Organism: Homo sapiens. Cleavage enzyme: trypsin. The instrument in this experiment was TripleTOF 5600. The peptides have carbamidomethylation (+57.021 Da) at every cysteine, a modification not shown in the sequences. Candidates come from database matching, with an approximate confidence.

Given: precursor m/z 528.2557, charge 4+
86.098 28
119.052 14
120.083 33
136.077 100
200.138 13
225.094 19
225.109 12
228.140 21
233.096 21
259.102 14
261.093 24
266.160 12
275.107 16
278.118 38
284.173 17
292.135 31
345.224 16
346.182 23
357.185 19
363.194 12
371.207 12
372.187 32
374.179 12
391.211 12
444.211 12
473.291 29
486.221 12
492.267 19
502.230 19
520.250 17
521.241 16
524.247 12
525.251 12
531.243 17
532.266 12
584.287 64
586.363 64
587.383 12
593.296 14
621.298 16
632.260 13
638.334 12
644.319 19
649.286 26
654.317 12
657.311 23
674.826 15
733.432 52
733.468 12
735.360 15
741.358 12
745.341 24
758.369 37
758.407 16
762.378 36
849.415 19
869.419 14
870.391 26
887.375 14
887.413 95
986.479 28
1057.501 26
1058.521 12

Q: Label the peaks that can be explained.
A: y2+ = 284.17; y3+ = 371.21; y4+ = 531.24; y5+ = 644.32; y6+ = 758.37; y7+ = 887.41; y7++ = 444.21; y8+ = 986.48; y9+ = 1057.50; y10++ = 593.30; y11++ = 674.83; b2+ = 278.12; b4+ = 520.25; b5+ = 649.29; b6+ = 762.38; y7-H2O+ = 869.42; y7-NH3+ = 870.39; y10-H2O++ = 584.29; b2-NH3+ = 261.09; b3-NH3+ = 374.18; b4-H2O+ = 502.23; b5-NH3+ = 632.26; b6-NH3+ = 745.34; a5+ = 621.30; internal-YQ = 292.14; internal-NLEE = 486.22; imm L/I = 86.10; imm Y = 136.08

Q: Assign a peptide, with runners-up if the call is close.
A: YNLEELYQAVENLCSHK
Match probability: 99%